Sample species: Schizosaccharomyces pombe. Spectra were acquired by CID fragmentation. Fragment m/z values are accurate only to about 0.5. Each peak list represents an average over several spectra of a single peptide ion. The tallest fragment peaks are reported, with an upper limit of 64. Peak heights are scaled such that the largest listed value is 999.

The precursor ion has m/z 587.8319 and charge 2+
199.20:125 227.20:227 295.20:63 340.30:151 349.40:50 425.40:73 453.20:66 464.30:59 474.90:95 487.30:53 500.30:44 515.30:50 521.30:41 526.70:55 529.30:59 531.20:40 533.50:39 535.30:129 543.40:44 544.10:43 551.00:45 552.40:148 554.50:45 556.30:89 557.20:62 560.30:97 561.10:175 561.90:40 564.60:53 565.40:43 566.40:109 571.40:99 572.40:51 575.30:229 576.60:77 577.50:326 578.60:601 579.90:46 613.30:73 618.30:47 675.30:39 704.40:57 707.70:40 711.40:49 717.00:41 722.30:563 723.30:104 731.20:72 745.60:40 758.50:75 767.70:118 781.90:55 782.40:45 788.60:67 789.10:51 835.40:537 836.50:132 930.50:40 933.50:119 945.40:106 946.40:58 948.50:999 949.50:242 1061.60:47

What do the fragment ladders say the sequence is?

Precursor record: m/z 587.8319 | charge 2+ | neutral mass 1173.649 Da.

We read the y series from the C-terminus, starting from water plus a proton (19.018):
y ion 464.30: +445.28 = a stretch of undetermined residues
y ion 722.30: +258.00 = maybe E + E
y ion 835.40: +113.10 = L/I
y ion 948.50: +113.10 = L/I
y ion 1061.60: +113.10 = L/I
Whole peptide (MH+) minus the last y ion: 113.06 = L/I

b series read N-terminus first; origin at a proton (1.007):
b2 227.20: +226.19 = a gap (could be E + P, or L/I + L/I, in either order)
b3 340.30: +113.10 = L/I
b ion 711.40: +371.10 = a stretch of undetermined residues
Gap from the last b ion to MH+ - H2O: 445.25 = a stretch of undetermined residues

What the steps support is LLLL[258.00][445.28]; they leave the rest open. L = Leu or Ile.

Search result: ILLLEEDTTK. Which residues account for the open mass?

Gap 258.00 -> EE (258.085)
Gap 445.28 -> DTTK (445.217)
Calculated mass 1173.649 Da; observed 1173.649 Da.

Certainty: high
Fragment assignments: 948.50 -> y8; 578.60 -> precursor-H2O²⁺; 722.30 -> y6; 835.40 -> y7; 949.50 -> y8 13C; 575.30 -> y5-H2O; 227.20 -> b2; 340.30 -> b3; 836.50 -> y7 13C; 199.20 -> a2; 723.30 -> y6 13C; 474.90 -> y8²⁺; 425.40 -> a4; 464.30 -> y4; 704.40 -> y6-H2O; 711.40 -> b6; 1061.60 -> y9; 930.50 -> y8-H2O